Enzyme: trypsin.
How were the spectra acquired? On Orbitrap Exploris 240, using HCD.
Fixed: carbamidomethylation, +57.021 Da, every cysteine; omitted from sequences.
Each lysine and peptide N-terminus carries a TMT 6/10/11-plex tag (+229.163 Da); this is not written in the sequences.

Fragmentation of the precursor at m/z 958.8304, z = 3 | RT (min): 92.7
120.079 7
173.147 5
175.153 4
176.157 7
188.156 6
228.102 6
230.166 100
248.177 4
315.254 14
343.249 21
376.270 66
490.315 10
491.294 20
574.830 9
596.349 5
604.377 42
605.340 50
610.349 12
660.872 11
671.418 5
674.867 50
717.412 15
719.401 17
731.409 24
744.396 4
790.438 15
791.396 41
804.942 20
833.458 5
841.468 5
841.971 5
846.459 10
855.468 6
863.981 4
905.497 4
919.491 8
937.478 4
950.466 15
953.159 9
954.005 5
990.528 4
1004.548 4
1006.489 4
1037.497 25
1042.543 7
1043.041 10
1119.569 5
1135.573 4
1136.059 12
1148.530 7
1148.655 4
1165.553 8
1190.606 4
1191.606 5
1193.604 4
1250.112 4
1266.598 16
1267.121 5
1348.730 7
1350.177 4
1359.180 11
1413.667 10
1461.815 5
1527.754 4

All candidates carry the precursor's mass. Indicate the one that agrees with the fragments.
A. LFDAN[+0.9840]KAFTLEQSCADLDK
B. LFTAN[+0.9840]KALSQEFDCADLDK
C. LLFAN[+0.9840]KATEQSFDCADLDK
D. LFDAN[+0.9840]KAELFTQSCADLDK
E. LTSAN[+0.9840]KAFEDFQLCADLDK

D; LFDAN[+0.9840]KAELFTQSCADLDK. A count of matched b and y ions gives 21 for A, 12 for B, 11 for C, 27 for D and 12 for E.

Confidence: 0.99
Peaks accounted for: tag ion (230.17), y1 (376.27), b8(2+) (674.87), b3 (605.34), y3 (604.38), b5 (791.40), y7 (1037.50), b9(2+) (731.41), b1 (343.25), y2 (491.29), b10(2+) (804.94), y4 (719.40), y9 (1266.60), y5 (790.44), y6 (950.47), a1 (315.25), b16(2+) (1136.06), b7(2+) (610.35), b2 (490.32), y10 (1413.67), y14(2+) isotope (1043.04), b11-H2O(2+) (846.46), b6(2+) (574.83), parent-NH3(3+) (953.16), b12(2+) (919.49), y8 (1165.55), b8 (1348.73), F immonium (120.08), y14(2+) (1042.54), y8-NH3 (1148.53), b11(2+) (855.47), internal KAEL (671.42), b9 (1461.82), b13-H2O(2+) (954.01), b6 (1148.66), y16(2+) (1135.57), b18(2+) (1250.11)